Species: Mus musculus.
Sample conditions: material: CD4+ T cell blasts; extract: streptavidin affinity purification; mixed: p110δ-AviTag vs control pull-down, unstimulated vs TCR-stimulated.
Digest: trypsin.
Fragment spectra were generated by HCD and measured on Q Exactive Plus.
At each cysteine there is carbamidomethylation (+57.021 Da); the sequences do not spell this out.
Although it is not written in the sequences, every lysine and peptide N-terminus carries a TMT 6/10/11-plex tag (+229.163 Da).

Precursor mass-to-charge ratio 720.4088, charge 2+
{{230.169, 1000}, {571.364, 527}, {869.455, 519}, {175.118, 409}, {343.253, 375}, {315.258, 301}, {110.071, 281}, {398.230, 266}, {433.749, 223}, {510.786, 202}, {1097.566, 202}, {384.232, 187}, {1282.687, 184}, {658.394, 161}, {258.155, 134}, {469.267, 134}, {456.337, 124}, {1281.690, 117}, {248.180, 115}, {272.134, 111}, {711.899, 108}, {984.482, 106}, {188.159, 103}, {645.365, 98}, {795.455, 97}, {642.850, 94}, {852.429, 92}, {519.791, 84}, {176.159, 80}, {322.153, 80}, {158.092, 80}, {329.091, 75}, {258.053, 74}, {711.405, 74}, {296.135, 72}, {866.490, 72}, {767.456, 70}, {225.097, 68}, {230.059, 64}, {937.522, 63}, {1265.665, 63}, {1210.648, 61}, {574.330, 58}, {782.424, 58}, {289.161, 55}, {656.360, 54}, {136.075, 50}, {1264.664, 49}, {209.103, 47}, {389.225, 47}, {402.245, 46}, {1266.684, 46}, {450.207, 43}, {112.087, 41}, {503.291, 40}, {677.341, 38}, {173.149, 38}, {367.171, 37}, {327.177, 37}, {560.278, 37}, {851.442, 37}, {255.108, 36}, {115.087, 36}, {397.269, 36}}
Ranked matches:
- ILDSHAATLNR [confident, 99%]
Modifications: only the fixed ones
Calculated mass: 1438.8095 Da
Error: -4.5 ppm
Bond coverage: 10 of 10
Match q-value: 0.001
Protein: Acetyl-CoA carboxylase 1 (Acaca, Q5SWU9)
Residues: 943-953
Observed mass: 1438.803 Da
Specificity: one end was not made by the enzyme
Fragment ions: y1 at 175.118 | y2 at 289.161 | y3 at 402.245 | y4 at 503.291 | y5 at 574.330 | y6 at 645.365 | y7 at 782.424 | y8 at 869.455 | y9 at 984.482 | y10 at 1097.566 | b1 at 343.253 | b2 at 456.337 | b3 at 571.364 | b4 at 658.394 | b5 at 795.455 | b5++ at 398.230 | b6 at 866.490 | b6++ at 433.749 | b7 at 937.522 | b7++ at 469.267 | b8++ at 519.791 | y1-NH3 at 158.092 | y2-NH3 at 272.134 | y3-H2O at 384.232 | y8-H2O at 851.442 | y8-NH3 at 852.429 | b5-H2O++ at 389.225 | b8-H2O++ at 510.786 | a1 at 315.258 | a5 at 767.456 | prec-H2O++ at 711.405 | prec-NH3++ at 711.899 | internal HA at 209.103 | internal SH at 225.097 | internal SHA at 296.135 | internal SHAA at 367.171 | immonium H at 110.071 | immonium R-NH3 at 112.087 | intact tag at 230.169